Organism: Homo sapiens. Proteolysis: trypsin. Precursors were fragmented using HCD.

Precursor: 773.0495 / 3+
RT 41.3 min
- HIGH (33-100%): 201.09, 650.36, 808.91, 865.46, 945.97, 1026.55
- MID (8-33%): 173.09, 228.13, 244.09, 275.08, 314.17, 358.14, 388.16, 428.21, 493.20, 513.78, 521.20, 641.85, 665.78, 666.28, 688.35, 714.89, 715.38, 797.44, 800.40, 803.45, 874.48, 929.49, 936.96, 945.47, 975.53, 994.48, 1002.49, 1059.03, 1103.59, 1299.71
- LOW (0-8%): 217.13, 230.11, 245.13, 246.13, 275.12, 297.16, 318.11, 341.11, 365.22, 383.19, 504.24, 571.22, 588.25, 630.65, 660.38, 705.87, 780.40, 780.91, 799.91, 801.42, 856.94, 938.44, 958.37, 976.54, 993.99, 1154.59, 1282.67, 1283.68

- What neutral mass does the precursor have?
  2316.127 Da. Working: subtract the proton mass 1.00728 from the m/z, then multiply by 3.

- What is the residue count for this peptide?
  Length: 21 residues.

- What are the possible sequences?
  AELNC(+57.02)LGMEPVQTANSRNGKK (0.99)

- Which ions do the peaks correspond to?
  y15++ = 808.91; y12++ = 650.36; y16++ = 865.46; b2 = 201.09; y17++ isotope = 945.97; y18++ = 1002.49; y12 = 1299.71; y17++ = 945.47; y13++ = 714.89; y9 = 975.53; internal-LNC(+57.02) = 388.16; a2 = 173.09; y15-NH3++ = 800.40; y10 = 1103.59; y19++ = 1059.03; internal-LN = 228.13; y7 = 803.45; y8 = 874.48; b4 = 428.21; y12-NH3++ = 641.85; y17-NH3++ = 936.96; b3 = 314.17; y18-NH3++ isotope = 994.48; internal-NC(+57.02) = 275.08; internal-QT = 230.11; y14++ isotope = 780.91; y14++ = 780.40; y18-NH3++ = 993.99; y13-H2O++ = 705.87; y12-NH3 = 1282.67; y15-H2O++ = 799.91; b5 = 588.25; b5-NH3 = 571.22; y16-NH3++ = 856.94; internal-GME = 318.11

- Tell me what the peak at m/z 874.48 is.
  The peak at m/z 874.48 is the ion y8, which here means the last 8 residues (ANSRNGKK), charge 1+.

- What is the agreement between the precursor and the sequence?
  Calc. m/z 773.0511, error -2.1 ppm.

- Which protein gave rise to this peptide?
  Chromodomain-helicase-DNA-binding protein 8 (CHD8, Q9HCK8), residues 2374 to 2394.